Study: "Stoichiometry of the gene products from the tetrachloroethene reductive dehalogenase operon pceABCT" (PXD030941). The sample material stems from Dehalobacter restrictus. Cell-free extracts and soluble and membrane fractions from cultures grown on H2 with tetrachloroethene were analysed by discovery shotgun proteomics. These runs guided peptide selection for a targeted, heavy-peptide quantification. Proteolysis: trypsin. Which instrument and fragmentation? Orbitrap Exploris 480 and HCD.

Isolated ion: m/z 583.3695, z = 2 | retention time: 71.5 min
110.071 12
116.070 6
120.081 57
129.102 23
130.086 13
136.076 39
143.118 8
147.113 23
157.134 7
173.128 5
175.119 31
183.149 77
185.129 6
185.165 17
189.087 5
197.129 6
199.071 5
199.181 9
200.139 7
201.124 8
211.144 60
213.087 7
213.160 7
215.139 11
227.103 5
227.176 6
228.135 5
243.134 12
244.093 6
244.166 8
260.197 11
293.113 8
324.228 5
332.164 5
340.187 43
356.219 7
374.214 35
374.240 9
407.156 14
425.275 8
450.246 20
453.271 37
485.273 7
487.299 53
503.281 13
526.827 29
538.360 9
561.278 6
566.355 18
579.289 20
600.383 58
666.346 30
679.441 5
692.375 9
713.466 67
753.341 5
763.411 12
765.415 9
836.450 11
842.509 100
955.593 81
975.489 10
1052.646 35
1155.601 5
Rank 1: IPLELLIGAAR
Probability correct: 99%
Matched intensity: 62%
Cleavages seen: 8 of 10
Precursor neutral mass: 1164.724 Da
Residues the ladder does not order: G8-A10
Peak annotations: 175.119 = y1; 183.149 = a2; 199.181 = internal-LL-28; 211.144 = b2; 215.139 = internal-LE-28; 227.176 = internal-LL; 243.134 = internal-LE; 324.228 = b3; 340.187 = internal-PLE; 356.219 = internal-LEL; 374.214 = y4; 425.275 = a4; 453.271 = b4; 487.299 = y5; 526.827 = y10(2+); 538.360 = a5; 566.355 = b5; 600.383 = y6; 679.441 = b6; 713.466 = y7; 842.509 = y8; 955.593 = y9; 1052.646 = y10